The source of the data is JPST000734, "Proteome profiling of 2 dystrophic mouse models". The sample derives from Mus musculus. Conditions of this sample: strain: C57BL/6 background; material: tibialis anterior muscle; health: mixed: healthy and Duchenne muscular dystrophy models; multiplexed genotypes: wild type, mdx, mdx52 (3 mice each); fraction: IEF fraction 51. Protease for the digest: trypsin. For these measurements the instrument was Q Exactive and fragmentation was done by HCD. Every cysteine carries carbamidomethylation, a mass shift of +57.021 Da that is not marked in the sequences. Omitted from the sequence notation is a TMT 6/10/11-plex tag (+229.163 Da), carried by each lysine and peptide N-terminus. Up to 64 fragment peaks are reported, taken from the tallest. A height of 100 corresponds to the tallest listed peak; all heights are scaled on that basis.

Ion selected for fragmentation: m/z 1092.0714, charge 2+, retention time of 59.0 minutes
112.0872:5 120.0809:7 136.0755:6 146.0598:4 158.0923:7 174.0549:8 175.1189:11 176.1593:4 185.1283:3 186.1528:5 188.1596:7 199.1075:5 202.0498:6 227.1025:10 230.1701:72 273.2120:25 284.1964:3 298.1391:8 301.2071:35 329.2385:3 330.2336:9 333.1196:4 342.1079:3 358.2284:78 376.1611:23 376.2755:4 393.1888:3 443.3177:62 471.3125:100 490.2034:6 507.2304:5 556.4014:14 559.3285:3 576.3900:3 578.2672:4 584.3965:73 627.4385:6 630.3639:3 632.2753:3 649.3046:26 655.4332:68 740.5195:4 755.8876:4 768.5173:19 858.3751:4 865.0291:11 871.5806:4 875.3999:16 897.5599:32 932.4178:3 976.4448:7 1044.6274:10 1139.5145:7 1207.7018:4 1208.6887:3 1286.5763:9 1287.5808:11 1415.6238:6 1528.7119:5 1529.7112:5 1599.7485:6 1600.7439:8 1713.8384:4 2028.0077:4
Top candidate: AGLLALEFYTPEAANW(diox)R - 0.90
Chemical formula: C98[13C]4H152N23[15N]O29; Error: +1.0 ppm; Cleavages seen: 15 of 16; Protein: Dipeptidyl peptidase 3 (Dpp3, Q99KK7); Position in protein: 549-565; Protein's organism: Mus musculus; Observed mass: 2182.128 Da; Order taken from the database: P11-E12
Fragment matches:
y1: 175.1189
y2: 393.1888
y3: 507.2304
y4: 578.2672
y5: 649.3046
y7: 875.3999
y8: 976.4448
y9: 1139.5145
y10: 1286.5763
y11: 1415.6238
y12: 1528.7119
y13: 1599.7485
b1: 301.2071
b2: 358.2284
b3: 471.3125
b4: 584.3965
b5: 655.4332
b6: 768.5173
b7: 897.5599
b8: 1044.6274
b9: 1207.7018
y1-17: 158.0923
y2-17: 376.1611
y3-17: 490.2034
y5-17: 632.2753
y7-17: 858.3751
a1: 273.2120
a2: 330.2336
a3: 443.3177
a4: 556.4014
a5: 627.4385
a6: 740.5195
int LA: 185.1283
int TP: 199.1075
int PE: 227.1025
int GLL: 284.1964
int PEA: 298.1391
int NW(diox): 333.1196
imm R-17: 112.0872
imm F: 120.0809
imm Y: 136.0755
tag ion: 230.1701
y10 13C: 1287.5808
y12 13C: 1529.7112
y13 13C: 1600.7439